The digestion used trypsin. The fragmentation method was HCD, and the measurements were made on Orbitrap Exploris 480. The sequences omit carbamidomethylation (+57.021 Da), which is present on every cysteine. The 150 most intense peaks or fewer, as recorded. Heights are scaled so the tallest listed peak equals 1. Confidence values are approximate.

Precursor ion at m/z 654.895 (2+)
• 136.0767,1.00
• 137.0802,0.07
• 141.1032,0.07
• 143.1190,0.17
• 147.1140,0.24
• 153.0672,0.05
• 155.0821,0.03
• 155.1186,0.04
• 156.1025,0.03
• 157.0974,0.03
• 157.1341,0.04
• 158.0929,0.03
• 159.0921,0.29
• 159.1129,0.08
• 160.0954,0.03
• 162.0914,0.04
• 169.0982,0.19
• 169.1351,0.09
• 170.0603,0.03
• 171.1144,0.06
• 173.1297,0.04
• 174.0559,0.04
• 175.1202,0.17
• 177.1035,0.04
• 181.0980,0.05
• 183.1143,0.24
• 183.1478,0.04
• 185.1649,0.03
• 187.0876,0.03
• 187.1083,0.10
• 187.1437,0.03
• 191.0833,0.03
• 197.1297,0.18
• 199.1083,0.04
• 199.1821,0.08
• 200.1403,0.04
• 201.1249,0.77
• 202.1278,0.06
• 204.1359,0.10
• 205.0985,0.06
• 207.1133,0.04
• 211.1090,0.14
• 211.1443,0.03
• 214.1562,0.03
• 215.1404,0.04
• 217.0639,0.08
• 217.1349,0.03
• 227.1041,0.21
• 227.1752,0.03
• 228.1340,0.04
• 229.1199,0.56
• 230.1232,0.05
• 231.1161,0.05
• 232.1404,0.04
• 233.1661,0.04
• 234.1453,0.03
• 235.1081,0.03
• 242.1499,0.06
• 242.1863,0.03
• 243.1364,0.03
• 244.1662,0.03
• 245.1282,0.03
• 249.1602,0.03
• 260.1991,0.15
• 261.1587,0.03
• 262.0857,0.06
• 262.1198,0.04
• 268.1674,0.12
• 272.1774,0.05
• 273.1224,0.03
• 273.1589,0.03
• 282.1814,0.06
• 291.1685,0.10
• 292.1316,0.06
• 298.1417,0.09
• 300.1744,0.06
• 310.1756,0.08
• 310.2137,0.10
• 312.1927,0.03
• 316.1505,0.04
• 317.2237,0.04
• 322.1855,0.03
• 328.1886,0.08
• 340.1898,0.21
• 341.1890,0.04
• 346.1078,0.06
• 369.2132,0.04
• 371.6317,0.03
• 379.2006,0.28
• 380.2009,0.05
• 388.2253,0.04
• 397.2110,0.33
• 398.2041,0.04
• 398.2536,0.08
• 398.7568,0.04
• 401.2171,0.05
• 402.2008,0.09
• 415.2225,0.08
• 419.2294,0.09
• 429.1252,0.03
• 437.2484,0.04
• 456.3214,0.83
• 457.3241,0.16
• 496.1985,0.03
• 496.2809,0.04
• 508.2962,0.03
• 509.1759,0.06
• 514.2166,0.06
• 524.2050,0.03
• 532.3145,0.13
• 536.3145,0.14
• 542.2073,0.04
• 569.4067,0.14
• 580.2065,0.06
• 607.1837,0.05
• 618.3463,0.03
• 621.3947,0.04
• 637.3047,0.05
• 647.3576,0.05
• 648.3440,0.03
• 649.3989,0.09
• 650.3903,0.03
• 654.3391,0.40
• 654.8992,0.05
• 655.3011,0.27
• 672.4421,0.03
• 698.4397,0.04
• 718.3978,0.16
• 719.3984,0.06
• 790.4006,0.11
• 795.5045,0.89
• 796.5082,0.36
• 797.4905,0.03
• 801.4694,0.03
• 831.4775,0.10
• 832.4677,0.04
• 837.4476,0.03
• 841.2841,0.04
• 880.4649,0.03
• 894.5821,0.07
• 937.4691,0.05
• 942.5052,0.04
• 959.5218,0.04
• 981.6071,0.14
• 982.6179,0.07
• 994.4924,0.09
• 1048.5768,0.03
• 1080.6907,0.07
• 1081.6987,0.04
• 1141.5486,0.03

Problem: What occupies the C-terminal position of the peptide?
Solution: K, that is, lysine.

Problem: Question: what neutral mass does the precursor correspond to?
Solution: 1307.775 Da, where the mass equals 2 times (m/z − 1.00728).

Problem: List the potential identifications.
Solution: EVVSVPEIPVIK (very strong, 99%)

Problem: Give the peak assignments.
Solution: 147.1140 [y1], 201.1249 [a2], 202.1278 [a2 isotope], 211.1090 [b2-H2O], 229.1199 [b2], 230.1232 [b2 isotope], 242.1863 [y2-H2O], 260.1991 [y2], 310.1756 [b3-H2O], 310.2137 [int. IPV], 328.1886 [b3], 340.1898 [int. PEI], 397.2110 [b4-H2O], 398.2536 [y7++], 398.7568 [y7++ isotope], 415.2225 [b4], 456.3214 [y4], 457.3241 [y4 isotope], 496.2809 [b5-H2O], 536.3145 [int. PEIPV], 569.4067 [y5], 649.3989 [int. PEIPVI], 654.8992 [precursor++], 795.5045 [y7], 796.5082 [y7 isotope], 981.6071 [y9], 982.6179 [y9 isotope]

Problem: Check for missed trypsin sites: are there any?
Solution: None were missed.

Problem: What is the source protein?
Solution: Uncharacterized protein (A0A8R2QW25), residues 279 to 290.

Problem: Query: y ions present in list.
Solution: y1, y2, y4, y5, y7 and y9.